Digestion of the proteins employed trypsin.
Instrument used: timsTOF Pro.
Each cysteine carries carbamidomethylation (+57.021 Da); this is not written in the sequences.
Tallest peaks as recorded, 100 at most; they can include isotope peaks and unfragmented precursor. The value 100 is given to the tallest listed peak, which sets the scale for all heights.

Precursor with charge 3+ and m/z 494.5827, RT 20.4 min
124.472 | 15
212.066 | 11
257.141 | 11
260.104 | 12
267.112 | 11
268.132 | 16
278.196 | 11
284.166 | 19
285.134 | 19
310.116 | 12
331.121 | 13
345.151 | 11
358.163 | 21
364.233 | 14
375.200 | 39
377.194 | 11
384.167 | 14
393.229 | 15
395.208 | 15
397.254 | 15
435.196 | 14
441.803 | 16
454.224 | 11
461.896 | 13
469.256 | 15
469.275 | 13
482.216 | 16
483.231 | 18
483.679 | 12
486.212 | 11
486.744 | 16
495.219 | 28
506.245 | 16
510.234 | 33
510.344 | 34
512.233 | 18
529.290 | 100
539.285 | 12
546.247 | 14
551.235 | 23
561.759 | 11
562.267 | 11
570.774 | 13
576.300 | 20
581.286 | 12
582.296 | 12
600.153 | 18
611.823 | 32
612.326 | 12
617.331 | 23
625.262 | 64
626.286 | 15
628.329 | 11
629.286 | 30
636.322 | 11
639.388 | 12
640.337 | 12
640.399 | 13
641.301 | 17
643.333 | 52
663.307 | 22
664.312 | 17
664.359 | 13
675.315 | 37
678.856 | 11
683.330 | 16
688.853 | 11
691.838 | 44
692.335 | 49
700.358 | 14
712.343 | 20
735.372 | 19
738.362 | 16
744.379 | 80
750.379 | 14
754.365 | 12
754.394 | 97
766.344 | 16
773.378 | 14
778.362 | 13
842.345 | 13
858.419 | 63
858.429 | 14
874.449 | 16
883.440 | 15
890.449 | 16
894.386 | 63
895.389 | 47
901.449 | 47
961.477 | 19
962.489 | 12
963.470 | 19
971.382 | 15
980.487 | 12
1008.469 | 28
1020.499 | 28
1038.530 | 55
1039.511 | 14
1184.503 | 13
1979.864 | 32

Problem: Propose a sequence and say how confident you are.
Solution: VCAIHFHEINNK
Chance of being right: 99%
Lower-ranked matches: none found

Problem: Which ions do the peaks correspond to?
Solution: 260.104 (b2), 375.200 (y3), 469.256 (internal-AIHF), 551.235 (internal-HFHE), 576.300 (y9++), 581.286 (b5), 611.823 (y10++), 612.326 (y10++ iso1), 617.331 (y5), 683.330 (y11-NH3++), 691.838 (y11++), 692.335 (y11++ iso1), 754.394 (y6), 883.440 (y7-H2O), 901.449 (y7), 1020.499 (y8-H2O), 1038.530 (y8)

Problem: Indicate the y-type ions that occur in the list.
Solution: y3, y5, y6, y7, y8, y9, y10 and y11.

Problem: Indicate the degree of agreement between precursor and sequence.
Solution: The theoretical value, m/z 494.5821, yields a relative error of +1.2 ppm.

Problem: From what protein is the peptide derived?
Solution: RRM domain-containing protein (EDS130_LOCUS36964, A0A815LTC6, Adineta ricciae), residues 245 to 256; the same sequence is also encoded elsewhere (other genes: 14).